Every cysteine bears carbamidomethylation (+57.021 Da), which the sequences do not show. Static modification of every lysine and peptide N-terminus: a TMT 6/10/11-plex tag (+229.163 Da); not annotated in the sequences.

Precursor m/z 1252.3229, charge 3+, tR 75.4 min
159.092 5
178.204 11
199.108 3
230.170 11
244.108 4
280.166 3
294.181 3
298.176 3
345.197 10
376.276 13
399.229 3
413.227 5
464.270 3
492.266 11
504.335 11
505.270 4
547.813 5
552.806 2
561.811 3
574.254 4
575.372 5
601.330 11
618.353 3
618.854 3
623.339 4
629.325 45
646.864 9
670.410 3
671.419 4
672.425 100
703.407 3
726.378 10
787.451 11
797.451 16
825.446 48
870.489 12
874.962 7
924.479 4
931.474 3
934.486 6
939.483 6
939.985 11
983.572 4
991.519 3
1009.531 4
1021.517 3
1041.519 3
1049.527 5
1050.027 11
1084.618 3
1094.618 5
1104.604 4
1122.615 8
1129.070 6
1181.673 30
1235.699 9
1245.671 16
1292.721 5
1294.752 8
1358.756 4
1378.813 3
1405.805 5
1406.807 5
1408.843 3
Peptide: DFHPVPSIIGINNDEYGWILPTIM[Oxidation]DPAQK (0.99)
Molecular formula: C167[13C]8H266N38[15N]2O49S | Calculated monoisotopic mass: 3753.9482 Da | Intensity explained: 91% | Source protein: Pyrethroid hydrolase Ces2e (Ces2e, Q8BK48)
Peak assignments:
376.276: y1
504.335: y2
575.372: y3
672.425: y4
787.451: y5
934.486: y6
1245.671: y9
623.339: y9(2+)
1358.756: y10
345.197: b1
492.266: b2
629.325: b3
726.378: b4
825.446: b5
413.227: b5(2+)
1009.531: b7
505.270: b7(2+)
1122.615: b8
561.811: b8(2+)
1235.699: b9
618.353: b9(2+)
1292.721: b10
646.864: b10(2+)
1405.805: b11
703.407: b11(2+)
874.962: b14(2+)
939.483: b15(2+)
1049.527: b17(2+)
870.489: y6-CH4SO
983.572: y7-CH4SO
1084.618: y8-CH4SO
1181.673: y9-CH4SO
1294.752: y10-CH4SO
991.519: b7-H2O
1104.604: b8-H2O
552.806: b8-H2O(2+)
464.270: a2
601.330: a3
797.451: a5
1094.618: a8
199.108: internal-PT
244.108: internal-GW
280.166: internal-PSI-H2O
294.181: internal-PVP
298.176: internal-PSI
574.254: internal-PTIM[Oxidation]D
159.092: imm. W
230.170: tag ion
618.854: b9(2+) iso1
939.985: b15(2+) iso1
1050.027: b17(2+) iso1
1406.807: b11 iso1

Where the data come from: organism=Mus musculus. Conditions of this sample: run type: fraction series; material: liver; genotype: Hlcs floxed; time: 24 h fasted; tmt mix: eGFP-injected control and iCre-injected Hlcs liver knockout; fraction: 10. Digestion protease: trypsin. These are HCD spectra acquired on Orbitrap Fusion Lumos.